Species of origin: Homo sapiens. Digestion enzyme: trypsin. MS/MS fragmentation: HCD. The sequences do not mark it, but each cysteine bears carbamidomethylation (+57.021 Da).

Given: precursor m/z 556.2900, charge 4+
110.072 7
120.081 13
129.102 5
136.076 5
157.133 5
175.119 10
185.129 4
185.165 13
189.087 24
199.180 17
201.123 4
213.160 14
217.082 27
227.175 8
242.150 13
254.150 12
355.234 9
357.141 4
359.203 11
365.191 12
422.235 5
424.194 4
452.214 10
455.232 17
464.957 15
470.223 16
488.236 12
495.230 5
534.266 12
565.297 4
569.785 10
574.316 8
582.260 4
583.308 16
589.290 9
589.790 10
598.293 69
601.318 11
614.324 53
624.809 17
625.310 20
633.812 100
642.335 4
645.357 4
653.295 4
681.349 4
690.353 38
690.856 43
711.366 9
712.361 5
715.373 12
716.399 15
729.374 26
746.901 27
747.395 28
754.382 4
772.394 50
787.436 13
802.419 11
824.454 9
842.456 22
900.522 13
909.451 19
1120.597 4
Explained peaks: 175.119 y1 +R | 359.203 y3 +PS | 614.324 y6 +PSA | 715.373 y7 +T | 772.394 y8 +G | 909.451 y9 +H | 455.232 y9²⁺ | 534.266 y11²⁺ +GT | 569.785 y12²⁺ +A | 598.293 y13²⁺ +G | 633.812 y14²⁺ +A | 690.353 y15²⁺ +L | 746.901 y16²⁺ +L | 645.357 y20³⁺ | 217.082 b2 +SE | 488.236 b5 +ASL | 601.318 b6 +L | 729.374 b7 +Q | 842.456 b8 +L | 754.382 y8-H2O | 589.290 y13-H2O²⁺ | 624.809 y14-H2O²⁺ | 681.349 y15-H2O²⁺ | 802.419 y17-NH3²⁺ | 357.141 b4-H2O | 470.223 b5-H2O | 583.308 b6-H2O | 711.366 b7-H2O | 824.454 b8-H2O | 189.087 a2 | 157.133 internal LA-CO | 185.129 internal LA | 199.180 internal LL-CO | 201.123 internal SL | 227.175 internal LL | 242.150 internal LQ | 355.234 internal LLQ | 110.072 imm H | 589.790 y13-H2O²⁺+i | 625.310 y14-H2O²⁺+i | 690.856 y15²⁺+i
Leading candidate: SEASLLQLLAGAGTHGTPSAPSR via the M+1 peak
Estimated confidence: 90%
Alternative assignments: none close
Monoisotopic mass: 2220.1499 Da
Source protein: Pleckstrin homology domain-containing family G member 5 (PLEKHG5, O94827)
Protein's organism: Homo sapiens
Measured neutral mass: 2221.131 Da (M+1 peak)
Residues the ladder does not order: S1-E2, S4-L5, G13-T14, P18-A20, P21-S22